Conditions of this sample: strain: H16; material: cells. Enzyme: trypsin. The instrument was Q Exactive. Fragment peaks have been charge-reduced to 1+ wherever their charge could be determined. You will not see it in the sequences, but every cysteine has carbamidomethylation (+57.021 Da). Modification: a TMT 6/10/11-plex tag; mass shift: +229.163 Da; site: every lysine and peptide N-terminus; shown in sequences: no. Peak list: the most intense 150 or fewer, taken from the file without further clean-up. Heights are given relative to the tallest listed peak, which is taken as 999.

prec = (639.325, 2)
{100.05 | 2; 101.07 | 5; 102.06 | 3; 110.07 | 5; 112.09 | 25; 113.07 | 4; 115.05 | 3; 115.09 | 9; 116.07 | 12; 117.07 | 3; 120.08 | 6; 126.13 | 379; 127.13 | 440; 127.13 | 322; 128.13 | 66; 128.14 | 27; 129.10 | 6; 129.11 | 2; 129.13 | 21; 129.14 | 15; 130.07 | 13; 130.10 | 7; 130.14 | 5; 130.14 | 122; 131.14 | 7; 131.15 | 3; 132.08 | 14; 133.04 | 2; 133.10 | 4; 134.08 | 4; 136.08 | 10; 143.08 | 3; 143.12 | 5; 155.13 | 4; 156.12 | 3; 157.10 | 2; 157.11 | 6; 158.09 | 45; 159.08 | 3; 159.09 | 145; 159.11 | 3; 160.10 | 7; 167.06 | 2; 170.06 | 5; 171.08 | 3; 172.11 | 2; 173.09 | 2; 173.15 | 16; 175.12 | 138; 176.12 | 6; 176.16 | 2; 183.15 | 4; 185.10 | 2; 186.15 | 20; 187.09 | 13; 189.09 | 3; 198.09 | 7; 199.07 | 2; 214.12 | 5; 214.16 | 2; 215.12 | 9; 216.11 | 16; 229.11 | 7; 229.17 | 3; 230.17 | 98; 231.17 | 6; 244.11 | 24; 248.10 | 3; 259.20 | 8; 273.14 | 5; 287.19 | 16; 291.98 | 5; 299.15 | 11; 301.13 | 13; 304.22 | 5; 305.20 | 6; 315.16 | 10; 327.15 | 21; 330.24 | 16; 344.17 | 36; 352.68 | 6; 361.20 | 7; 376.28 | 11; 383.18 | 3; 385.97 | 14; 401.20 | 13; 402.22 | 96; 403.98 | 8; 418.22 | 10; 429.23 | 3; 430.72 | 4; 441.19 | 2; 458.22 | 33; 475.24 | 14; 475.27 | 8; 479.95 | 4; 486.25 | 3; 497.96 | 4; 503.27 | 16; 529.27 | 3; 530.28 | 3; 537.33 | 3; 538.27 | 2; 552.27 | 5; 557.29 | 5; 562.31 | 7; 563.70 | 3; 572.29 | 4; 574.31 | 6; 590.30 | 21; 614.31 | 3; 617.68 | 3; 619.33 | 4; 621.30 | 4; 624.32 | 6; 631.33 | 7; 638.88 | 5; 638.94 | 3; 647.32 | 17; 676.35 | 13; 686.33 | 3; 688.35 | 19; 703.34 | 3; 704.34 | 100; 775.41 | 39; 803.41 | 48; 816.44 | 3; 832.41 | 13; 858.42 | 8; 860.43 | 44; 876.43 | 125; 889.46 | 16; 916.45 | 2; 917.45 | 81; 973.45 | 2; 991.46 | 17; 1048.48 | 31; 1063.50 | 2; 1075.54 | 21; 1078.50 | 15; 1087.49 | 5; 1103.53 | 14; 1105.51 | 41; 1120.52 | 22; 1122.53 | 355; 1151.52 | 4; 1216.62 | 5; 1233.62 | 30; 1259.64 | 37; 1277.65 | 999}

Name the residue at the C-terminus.
It is arginine (R).

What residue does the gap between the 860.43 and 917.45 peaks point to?
A residue mass of 57.02, that of glycine (G), matches the observed gap of 57.02.

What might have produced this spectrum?
GDTSGGVGGWR
Est. probability: 99%

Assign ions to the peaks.
imm R-NH3 = 112.09; reporter = 126.13; reporter = 127.13; reporter = 127.13; reporter = 128.13; reporter = 128.14; imm R = 129.11; reporter = 129.13; reporter = 129.14; reporter = 130.14; reporter = 130.14; reporter = 131.14; reporter = 131.15; y1-H2O+ = 157.11; y1-NH3+ = 158.09; imm W = 159.09; imm W 13C = 160.10; y1+ = 175.12; y1+ 13C = 176.12; int(GGV) = 214.12; intact tag = 230.17; intact tag 13C = 231.17; a1+ = 259.20; b1+ = 287.19; int(GGW) = 301.13; y2-NH3+ = 344.17; y2+ = 361.20; y3-NH3+ = 401.20; b2+ = 402.22; y3+ = 418.22; y4-NH3+ = 458.22; y4+ = 475.24; a3+ = 475.27; b3+ = 503.27; y5-NH3+ = 557.29; a4+ = 562.31; b4-H2O+ = 572.29; y5+ = 574.31; b4+ = 590.30; y6-NH3+ = 614.31; a5+ = 619.33; y6+ = 631.33; b5+ = 647.32; a6+ = 676.35; b6-H2O+ = 686.33; y7+ = 688.35; b6+ = 704.34; b7+ = 803.41; y9-H2O+ = 858.42; b8+ = 860.43; y9+ = 876.43; a9+ = 889.46; b9+ = 917.45; y10-H2O+ = 973.45; y10+ = 991.46; a10+ = 1075.54; b10+ = 1103.53; precursor+ = 1277.65

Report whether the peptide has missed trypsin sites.
Zero.